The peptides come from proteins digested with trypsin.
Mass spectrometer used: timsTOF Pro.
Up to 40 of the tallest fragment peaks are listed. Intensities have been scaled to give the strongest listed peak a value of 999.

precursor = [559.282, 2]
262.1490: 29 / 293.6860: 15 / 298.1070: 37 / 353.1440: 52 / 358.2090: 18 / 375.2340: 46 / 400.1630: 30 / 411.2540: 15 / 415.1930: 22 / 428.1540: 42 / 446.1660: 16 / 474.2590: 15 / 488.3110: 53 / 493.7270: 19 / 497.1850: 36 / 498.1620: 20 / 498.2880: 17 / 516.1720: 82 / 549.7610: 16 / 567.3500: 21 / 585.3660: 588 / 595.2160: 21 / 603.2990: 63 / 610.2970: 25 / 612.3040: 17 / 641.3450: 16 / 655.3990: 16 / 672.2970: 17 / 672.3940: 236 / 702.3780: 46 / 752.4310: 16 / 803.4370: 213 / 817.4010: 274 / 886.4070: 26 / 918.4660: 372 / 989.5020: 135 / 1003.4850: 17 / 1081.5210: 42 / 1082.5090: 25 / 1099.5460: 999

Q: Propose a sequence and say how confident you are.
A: {"QADMSPILSR": "99%"}

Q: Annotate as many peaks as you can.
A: y2 262.1490, y3-NH3 358.2090, y3 375.2340, int. SPIL 411.2540, b4-H2O 428.1540, b4 446.1660, y4 488.3110, b5-NH3 516.1720, y5-H2O 567.3500, y5 585.3660, y6 672.3940, y7 803.4370, y8 918.4660, y9 989.5020